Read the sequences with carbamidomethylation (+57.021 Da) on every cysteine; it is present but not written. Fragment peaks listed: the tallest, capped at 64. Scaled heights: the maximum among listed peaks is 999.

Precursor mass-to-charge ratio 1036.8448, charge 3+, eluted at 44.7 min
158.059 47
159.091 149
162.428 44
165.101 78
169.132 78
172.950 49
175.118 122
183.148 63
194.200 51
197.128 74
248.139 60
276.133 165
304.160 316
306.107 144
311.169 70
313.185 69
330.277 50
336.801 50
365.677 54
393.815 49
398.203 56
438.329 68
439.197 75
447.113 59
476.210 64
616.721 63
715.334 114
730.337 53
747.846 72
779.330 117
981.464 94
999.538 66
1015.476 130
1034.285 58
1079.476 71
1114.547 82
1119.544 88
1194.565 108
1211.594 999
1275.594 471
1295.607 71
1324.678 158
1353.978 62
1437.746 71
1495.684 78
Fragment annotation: 175.12 = y1 +R | 304.16 = y2 +E | 779.33 = y7 | 1079.48 = y10 +NSV | 1275.59 = y12 +PV | 306.11 = b2 +SW[+31.9898] | 476.21 = b4 +GL | 981.46 = b8 | 1295.61 = b10 +WQ | 747.85 = b13++ +AGA | 715.33 = y7-CH4SO | 1015.48 = y10-CH4SO | 1114.55 = y11-CH4SO | 1211.59 = y12-CH4SO | 1324.68 = y13-CH4SO | 311.17 = int. PVN | 313.19 = int. AGAI | 398.20 = int. PVNS | 159.09 = W immonium
Leading candidate: SW[+31.9898]GLYDKVWQAGAILLPVNSVGVM[+15.9949]GDER
Estimated probability: 0.40
Runners-up: nothing close

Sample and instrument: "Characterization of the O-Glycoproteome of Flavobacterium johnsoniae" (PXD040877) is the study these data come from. Taxon: Flavobacterium johnsoniae UW101. Digestion: trypsin. Acquisition instrument: Orbitrap Fusion Lumos.